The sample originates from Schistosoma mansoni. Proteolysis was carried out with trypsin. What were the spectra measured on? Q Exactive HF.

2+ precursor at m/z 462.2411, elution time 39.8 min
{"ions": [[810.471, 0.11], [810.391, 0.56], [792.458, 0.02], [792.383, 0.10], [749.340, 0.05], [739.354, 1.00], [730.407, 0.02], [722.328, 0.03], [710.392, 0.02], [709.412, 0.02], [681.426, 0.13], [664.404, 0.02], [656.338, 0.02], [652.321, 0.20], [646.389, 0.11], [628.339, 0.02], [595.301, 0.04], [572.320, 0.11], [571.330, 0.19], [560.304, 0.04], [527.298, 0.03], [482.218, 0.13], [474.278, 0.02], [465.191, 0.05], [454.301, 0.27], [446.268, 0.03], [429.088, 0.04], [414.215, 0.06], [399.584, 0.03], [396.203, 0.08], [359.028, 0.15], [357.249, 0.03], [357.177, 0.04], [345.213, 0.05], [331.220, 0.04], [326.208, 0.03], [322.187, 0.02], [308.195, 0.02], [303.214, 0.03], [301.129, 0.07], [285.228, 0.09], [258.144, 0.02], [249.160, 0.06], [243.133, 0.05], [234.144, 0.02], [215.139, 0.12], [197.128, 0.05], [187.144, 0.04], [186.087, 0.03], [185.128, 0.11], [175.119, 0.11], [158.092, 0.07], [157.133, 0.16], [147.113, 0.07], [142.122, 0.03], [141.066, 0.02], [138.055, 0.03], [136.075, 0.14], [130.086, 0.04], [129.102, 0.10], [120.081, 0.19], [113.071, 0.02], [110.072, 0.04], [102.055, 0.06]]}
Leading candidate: IASGIC[Carbamidomethyl]FR, 99%
Modifications: carbamidomethylation on C6
Formula: C40H66N12O11S
Calculated mass: 922.4695 Da
Error: -2.0 ppm
Share of listed intensity explained: 49%
Bonds covered: 7 of 7
Taxon: Schistosoma mansoni
Residues the ladder does not order: none
Fragment ions: immonium F 120.081; a2 157.133; y1-NH3 158.092; y1 175.119; b2 185.128; int. SGI 258.144; y2 322.187; y3-NH3 465.191; y3 482.218; y4 595.301; y5 652.321; y6-NH3 722.328; y6 739.354; y7-H2O 792.383; y7 810.391
Probable second peptide in the scan: HYLIEAVNTPTK (3+, m/z 462.58): y1 147.113; b2 301.129; y3 345.213; b3 414.215; b4 527.298; y5 560.304; b5 656.338; y7 730.407